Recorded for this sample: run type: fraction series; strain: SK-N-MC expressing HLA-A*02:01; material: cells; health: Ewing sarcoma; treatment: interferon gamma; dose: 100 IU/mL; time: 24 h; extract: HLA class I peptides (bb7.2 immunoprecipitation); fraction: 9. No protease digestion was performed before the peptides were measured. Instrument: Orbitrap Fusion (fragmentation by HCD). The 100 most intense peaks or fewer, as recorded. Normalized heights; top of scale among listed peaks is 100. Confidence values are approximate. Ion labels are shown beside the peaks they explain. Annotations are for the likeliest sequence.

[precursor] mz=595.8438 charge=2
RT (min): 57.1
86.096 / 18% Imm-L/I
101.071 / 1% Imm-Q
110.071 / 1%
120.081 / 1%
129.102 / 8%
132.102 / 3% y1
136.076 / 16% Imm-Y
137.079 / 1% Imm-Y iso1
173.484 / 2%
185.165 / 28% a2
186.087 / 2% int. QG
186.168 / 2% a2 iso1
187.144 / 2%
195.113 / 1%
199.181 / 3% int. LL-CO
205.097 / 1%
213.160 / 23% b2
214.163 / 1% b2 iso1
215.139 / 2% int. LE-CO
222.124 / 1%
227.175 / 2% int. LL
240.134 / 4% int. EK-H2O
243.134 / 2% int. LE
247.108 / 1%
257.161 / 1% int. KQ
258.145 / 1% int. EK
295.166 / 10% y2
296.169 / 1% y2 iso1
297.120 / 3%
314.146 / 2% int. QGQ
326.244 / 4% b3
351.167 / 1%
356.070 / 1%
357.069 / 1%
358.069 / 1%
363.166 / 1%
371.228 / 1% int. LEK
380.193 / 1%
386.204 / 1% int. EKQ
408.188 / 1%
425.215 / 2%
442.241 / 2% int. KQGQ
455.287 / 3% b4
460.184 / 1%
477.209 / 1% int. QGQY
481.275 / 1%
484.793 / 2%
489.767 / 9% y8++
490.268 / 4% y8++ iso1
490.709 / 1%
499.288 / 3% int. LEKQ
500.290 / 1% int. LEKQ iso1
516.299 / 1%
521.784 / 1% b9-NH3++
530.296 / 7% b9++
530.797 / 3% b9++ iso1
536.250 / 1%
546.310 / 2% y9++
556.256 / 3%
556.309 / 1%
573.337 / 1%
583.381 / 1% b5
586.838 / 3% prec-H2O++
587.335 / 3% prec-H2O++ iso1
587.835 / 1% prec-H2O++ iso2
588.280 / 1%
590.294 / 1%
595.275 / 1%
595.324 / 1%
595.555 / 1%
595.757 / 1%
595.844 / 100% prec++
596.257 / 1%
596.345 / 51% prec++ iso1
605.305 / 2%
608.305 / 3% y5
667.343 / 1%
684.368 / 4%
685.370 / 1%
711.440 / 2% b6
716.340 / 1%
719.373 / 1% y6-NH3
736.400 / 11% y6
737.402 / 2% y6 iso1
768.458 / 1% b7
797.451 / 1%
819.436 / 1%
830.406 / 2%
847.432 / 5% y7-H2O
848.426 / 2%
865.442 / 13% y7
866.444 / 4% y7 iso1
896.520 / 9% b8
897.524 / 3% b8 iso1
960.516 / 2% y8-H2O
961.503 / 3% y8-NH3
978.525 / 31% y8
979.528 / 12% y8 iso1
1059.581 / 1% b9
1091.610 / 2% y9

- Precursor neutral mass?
  Neutral mass: 1189.673 Da; formula: (m/z − 1.00728) × 2.

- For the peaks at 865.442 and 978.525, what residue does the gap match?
  Between the peaks lies a gap of 113.083, matching leucine or isoleucine (L/I), for which the residue mass is 113.084.

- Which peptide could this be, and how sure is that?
  VLLEKQGQYL
Certainty: very strong
Other contenders: n/a

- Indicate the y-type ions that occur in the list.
  y1, y2, y5, y6, y7, y8 and y9.

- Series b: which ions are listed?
  b2, b3, b4, b5, b6, b7, b8 and b9.

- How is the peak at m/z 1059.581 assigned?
  For m/z 1059.581, the assignment is b9: the first 9 residues (VLLEKQGQY), charge 1+.

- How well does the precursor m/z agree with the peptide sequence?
  Calculated m/z: 595.8426; error: +2.0 ppm.